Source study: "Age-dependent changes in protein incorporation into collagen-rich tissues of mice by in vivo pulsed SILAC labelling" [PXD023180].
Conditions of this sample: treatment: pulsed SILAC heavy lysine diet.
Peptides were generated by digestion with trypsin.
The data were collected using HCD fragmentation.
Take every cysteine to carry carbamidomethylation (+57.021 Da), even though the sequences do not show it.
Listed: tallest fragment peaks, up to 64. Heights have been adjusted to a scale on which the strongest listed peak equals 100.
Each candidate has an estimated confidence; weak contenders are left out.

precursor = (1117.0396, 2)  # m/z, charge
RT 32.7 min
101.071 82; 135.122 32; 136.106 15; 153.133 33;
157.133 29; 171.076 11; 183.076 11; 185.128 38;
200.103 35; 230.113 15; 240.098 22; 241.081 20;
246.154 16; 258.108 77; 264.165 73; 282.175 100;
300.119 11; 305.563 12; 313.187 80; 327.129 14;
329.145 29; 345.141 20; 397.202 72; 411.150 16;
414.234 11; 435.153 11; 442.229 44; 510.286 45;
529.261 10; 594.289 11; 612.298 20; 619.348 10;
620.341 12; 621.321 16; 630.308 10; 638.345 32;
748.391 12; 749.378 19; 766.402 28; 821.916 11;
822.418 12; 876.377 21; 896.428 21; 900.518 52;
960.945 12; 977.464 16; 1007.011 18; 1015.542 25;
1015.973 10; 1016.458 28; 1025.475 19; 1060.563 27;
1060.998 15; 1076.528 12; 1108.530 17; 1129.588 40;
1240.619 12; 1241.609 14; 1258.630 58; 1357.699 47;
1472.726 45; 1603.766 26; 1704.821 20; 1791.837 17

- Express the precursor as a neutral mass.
  2232.065 Da [(m/z − 1.00728) × 2].

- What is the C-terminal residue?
  It is lysine (K).

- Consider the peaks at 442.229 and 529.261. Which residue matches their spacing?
  Delta = 87.032; match: serine (S) (residue mass 87.032).

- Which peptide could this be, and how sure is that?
  LAQESTMDVENDK[Label:13C(6)]QQLDEK[Label:13C(6)]
Certainty: very high

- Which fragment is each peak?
  - 101.071: immonium Q
- 135.122: y1-H2O
- 136.106: y1-NH3
- 153.133: y1
- 157.133: a2
- 185.128: b2
- 200.103: AQ internal
- 230.113: QE-CO internal
- 240.098: QE-H2O internal
- 258.108: QE internal
- 264.165: y2-H2O
- 282.175: y2
- 313.187: b3
- 327.129: QES-H2O internal
- 329.145: AQE internal
- 345.141: QES internal
- 397.202: y3
- 414.234: a4
- 435.153: STMD internal
- 442.229: b4
- 510.286: y4
- 529.261: b5
- 612.298: b6-H2O
- 621.321: y5-NH3
- 630.308: b6
- 638.345: y5
- 748.391: y6-H2O
- 749.378: y6-NH3
- 766.402: y6
- 876.377: b8
- 896.428: y15²⁺
- 900.518: y7
- 960.945: y16²⁺
- 1015.542: y8
- 1015.973: y17-H2O²⁺
- 1016.458: y17-NH3²⁺
- 1108.530: precursor-NH3²⁺
- 1129.588: y9
- 1240.619: y10-H2O
- 1241.609: y10-NH3
- 1258.630: y10
- 1357.699: y11
- 1472.726: y12
- 1603.766: y13
- 1704.821: y14
- 1791.837: y15

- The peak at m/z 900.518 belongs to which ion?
  m/z 900.518 is assigned as y7, that is, the last 7 residues (KQQLDEK), charge 1+.

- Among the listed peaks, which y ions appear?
  y1, y2, y3, y4, y5, y6, y7, y8, y9, y10, y11, y12, y13, y14, y15 and y16.

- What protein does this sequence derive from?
  Myosin-1 (Myh1, Q5SX40), residues 1068 to 1086.

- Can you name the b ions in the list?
  b2, b3, b4, b5, b6 and b8.